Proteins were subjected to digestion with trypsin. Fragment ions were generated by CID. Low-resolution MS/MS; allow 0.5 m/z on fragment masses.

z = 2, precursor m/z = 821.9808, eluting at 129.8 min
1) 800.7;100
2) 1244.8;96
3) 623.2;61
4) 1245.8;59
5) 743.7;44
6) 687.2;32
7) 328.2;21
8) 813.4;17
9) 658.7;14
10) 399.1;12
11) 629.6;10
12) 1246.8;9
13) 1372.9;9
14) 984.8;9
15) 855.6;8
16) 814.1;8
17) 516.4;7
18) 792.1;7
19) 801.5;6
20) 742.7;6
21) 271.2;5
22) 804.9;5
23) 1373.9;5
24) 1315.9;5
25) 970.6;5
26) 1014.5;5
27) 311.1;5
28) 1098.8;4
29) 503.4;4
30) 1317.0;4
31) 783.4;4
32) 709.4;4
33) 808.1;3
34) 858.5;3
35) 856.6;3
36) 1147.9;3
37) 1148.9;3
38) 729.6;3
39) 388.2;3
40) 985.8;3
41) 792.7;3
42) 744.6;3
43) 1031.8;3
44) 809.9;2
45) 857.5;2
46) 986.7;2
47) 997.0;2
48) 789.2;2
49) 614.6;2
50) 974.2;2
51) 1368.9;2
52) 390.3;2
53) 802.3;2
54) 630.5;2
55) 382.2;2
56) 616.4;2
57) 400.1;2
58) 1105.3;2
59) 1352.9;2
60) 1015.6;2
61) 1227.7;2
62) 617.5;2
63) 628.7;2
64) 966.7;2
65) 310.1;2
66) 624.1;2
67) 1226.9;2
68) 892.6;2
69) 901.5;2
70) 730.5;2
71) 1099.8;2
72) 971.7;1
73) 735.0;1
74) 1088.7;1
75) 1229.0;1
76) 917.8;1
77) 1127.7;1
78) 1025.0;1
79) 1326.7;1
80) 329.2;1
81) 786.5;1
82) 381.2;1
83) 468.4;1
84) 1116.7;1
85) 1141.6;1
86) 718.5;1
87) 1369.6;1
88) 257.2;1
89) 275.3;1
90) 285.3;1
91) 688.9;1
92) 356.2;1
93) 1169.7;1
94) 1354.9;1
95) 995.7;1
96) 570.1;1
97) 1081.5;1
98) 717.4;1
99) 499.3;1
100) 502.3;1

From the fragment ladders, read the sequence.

The precursor sits at m/z 821.9808 with charge 2+, so the neutral mass is 1641.947 Da.

y series, C-terminal end first, starting from the mass of water plus a proton (19.018):
y? 388.2: +369.2 = a gap, left open
y? 516.4: +128.2 = K/Q
y? 629.6: +113.2 = L/I
y? 742.7: +113.1 = L/I
y? 855.6: +112.9 = L/I
y? 984.8: +129.2 = E
y? 1147.9: +163.1 = Y
y? 1244.8: +96.9 = P
y? 1315.9: +71.1 = A
y? 1372.9: +57.0 = G
Whole peptide (MH+) minus the last y ion: 270.1 = perhaps N + R (order unknown)

b ions: N-terminus first, starting mass one proton (1.007):
b2 271.2: +270.2 = perhaps N + R (order unknown)
b3 328.2: +57.0 = G
b4 399.1: +70.9 = A
b? 1014.5: +615.4 = a gap, left open
b? 1368.9: +354.4 = a gap, left open
What is left from the last b ion to MH+ less water: 256.0 = a mass that would fit K/Q + K/Q

Between the cleavages of b 1368.9 and y 388.2, by the precursor mass: 113.1 = L/I

These steps get as far as <gap 270.2>GAPYELLL(K/Q)L<gap 256.0>, leaving the gaps open. L stands for leucine or isoleucine, which have the same mass.

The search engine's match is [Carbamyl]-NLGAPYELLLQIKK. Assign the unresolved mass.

270.2 Da is [Carbamyl]-NL, whose residues add up to 270.133.
256.0 Da is KK, whose residues add up to 256.190.
The whole peptide comes to 1641.945 Da, against 1641.947 measured.

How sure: 0.85
Peak assignments:
271.2 b2
311.1 b3-NH3
328.2 b3
388.2 y3
399.1 b4
400.1 b4 M+1
516.4 y4
623.2 y10++
629.6 y5
630.5 y5 M+1
658.7 y11++
687.2 y12++
742.7 y6
743.7 y13++
855.6 y7
856.6 y7 M+1
984.8 y8
985.8 y8 M+1
1014.5 b9
1015.6 b9 M+1
1147.9 y9
1244.8 y10
1245.8 y10 M+1
1315.9 y11
1317.0 y11 M+1
1368.9 b12
1372.9 y12
1373.9 y12 M+1